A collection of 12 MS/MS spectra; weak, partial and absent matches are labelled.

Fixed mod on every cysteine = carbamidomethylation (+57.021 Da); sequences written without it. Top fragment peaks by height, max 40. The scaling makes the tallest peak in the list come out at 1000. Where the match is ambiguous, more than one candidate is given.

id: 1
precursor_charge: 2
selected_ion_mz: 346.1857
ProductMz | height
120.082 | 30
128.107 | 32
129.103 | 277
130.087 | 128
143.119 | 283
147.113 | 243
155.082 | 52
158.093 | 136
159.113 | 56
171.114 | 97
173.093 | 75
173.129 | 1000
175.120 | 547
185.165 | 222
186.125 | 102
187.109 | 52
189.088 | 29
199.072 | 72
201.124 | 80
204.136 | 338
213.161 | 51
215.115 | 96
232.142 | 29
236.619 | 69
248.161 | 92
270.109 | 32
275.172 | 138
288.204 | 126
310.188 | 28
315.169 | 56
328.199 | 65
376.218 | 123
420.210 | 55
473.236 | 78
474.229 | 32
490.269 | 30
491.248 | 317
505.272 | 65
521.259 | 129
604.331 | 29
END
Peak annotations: y1 (147.113), y2 (204.136), y3 (275.172), y4 (376.218), y5 (491.248), y6 (604.331), b2 (201.124), y1-H2O (129.103), y1-NH3 (130.087), y2-H2O (186.125), y2-NH3 (187.109), y5-H2O (473.236), a2 (173.129), int(TA-H2O) (155.082), int(TA) (173.093)
Match: SLDTAGK (near certain, 98%)
Calculated mass: 690.3548 Da; Precursor error: +2.9 ppm; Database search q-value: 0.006

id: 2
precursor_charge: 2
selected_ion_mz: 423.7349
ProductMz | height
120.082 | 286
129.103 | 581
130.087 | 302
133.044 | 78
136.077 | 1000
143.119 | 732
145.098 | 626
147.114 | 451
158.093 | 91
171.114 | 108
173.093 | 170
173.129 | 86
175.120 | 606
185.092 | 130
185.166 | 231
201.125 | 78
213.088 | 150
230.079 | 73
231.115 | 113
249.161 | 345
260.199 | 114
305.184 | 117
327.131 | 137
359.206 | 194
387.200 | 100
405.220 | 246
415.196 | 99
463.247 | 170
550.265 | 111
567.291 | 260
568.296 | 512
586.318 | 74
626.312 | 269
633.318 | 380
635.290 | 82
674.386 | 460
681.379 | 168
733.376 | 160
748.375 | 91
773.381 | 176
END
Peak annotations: nothing assigned
Match: unassigned

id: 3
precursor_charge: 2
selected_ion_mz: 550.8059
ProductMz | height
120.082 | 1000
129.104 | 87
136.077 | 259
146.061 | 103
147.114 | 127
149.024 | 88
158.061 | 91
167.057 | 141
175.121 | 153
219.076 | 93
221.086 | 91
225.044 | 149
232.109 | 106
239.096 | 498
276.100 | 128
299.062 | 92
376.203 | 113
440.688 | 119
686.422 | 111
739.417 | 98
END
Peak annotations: nothing assigned
Match: no confident match

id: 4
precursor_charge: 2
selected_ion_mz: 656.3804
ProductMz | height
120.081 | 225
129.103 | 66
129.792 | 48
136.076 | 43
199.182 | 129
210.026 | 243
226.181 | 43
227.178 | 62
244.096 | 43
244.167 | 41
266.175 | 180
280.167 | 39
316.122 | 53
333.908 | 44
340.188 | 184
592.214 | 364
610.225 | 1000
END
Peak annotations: nothing assigned
Match: none found

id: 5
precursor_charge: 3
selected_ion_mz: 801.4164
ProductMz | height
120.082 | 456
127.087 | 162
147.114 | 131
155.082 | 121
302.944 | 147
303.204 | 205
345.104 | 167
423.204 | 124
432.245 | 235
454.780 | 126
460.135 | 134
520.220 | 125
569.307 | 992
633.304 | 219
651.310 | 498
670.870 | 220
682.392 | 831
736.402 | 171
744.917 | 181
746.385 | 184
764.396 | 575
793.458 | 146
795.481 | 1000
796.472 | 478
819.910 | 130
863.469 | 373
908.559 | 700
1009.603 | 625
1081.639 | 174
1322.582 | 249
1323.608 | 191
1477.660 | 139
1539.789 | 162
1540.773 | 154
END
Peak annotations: nothing assigned
Match: no confident match

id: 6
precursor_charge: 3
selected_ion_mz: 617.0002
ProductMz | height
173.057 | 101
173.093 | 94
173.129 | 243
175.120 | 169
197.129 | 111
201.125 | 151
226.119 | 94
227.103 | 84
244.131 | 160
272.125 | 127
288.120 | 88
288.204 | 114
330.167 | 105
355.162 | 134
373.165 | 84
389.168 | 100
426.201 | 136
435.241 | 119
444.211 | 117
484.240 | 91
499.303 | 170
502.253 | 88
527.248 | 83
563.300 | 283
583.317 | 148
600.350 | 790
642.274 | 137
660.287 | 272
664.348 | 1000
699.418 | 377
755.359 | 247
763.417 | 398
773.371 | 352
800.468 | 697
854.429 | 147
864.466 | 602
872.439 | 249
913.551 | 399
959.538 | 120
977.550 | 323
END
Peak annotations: nothing assigned
Match: not identified

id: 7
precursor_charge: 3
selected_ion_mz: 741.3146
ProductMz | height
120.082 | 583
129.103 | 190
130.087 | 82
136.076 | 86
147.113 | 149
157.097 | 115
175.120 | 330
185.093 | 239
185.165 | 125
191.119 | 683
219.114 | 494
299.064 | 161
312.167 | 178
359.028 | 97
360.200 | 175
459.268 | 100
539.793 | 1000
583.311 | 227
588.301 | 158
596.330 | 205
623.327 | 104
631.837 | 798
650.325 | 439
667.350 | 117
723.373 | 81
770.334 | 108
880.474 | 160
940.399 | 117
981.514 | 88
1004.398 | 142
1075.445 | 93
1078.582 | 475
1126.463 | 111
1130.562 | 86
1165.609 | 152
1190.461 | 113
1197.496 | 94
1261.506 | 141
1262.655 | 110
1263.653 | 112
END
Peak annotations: nothing assigned
Match: none found

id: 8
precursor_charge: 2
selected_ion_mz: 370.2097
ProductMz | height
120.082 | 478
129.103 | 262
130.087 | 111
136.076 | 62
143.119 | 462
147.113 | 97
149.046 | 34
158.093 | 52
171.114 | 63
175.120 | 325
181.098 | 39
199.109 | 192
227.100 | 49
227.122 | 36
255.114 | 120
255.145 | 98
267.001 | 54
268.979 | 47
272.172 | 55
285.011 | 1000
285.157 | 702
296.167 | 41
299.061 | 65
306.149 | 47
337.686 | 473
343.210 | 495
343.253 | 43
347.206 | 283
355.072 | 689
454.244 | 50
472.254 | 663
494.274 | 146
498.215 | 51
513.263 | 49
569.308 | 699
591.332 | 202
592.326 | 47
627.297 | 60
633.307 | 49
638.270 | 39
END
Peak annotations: y1 (175.120), y2 (272.172), y3 (343.210), y4 (472.254), y5 (569.308), y5^2 (285.157), b2 (171.114), y1-NH3 (158.093), y2-NH3 (255.145), y4-H2O (454.244), a2 (143.119)
Match: AVPEAPR (very likely, 90%)
Calculated mass: 738.4024 Da; Precursor error: +3.3 ppm; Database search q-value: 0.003

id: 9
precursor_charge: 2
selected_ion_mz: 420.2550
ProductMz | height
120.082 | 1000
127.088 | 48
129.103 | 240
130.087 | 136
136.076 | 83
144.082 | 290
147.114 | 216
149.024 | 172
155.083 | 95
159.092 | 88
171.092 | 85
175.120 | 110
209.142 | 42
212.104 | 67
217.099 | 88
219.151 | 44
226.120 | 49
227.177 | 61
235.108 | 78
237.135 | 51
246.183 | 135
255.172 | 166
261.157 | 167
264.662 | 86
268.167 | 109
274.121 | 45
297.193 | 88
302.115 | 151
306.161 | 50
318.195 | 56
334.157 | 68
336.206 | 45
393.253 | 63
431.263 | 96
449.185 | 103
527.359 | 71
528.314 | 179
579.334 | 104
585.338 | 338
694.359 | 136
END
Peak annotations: nothing assigned
Match: no reliable match

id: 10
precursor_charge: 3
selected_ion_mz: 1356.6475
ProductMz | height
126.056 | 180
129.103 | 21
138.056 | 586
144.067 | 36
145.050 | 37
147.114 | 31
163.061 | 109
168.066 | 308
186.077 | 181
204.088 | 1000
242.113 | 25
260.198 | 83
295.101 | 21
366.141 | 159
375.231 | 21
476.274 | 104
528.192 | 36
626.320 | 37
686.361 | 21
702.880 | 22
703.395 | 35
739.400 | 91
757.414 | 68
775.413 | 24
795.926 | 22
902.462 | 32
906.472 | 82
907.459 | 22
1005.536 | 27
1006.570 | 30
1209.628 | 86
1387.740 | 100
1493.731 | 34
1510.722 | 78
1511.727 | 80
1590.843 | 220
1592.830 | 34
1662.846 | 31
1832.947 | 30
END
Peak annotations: nothing assigned
Match: no confident match

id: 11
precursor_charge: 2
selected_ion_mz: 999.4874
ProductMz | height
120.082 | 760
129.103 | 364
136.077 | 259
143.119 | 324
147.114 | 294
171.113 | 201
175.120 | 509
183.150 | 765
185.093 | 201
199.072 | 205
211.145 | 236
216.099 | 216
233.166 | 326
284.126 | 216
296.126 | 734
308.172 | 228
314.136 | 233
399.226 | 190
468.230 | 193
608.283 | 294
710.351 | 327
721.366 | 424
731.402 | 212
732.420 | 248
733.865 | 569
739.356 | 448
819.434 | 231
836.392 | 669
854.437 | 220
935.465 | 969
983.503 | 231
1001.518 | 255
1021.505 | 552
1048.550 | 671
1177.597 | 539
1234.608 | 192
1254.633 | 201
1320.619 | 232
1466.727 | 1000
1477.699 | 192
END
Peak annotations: nothing assigned
Match: unassigned

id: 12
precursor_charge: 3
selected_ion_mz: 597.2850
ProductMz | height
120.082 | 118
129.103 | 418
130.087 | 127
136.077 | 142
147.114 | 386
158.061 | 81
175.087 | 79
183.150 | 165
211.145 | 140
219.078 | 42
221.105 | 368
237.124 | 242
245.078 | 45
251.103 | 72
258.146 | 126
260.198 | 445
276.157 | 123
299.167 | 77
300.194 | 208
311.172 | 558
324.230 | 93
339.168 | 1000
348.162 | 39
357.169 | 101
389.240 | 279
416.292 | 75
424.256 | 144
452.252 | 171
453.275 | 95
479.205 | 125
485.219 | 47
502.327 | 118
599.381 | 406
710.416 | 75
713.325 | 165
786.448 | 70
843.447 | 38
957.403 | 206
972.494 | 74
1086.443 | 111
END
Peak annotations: nothing assigned
Match: no peptide assigned

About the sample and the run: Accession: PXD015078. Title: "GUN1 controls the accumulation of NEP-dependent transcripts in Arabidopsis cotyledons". Organism: Arabidopsis thaliana. Soluble protein extracts from 6-day-old seedlings grown on plates with or without the plastid translation inhibitor lincomycin were analysed by DDA proteomics to find chloroplast transit peptide fragments. Wild type and gun1 mutants were compared; the runs here are wild type (Col-0) only. The peptides come from proteins digested with trypsin. The instrument in this experiment was Q Exactive.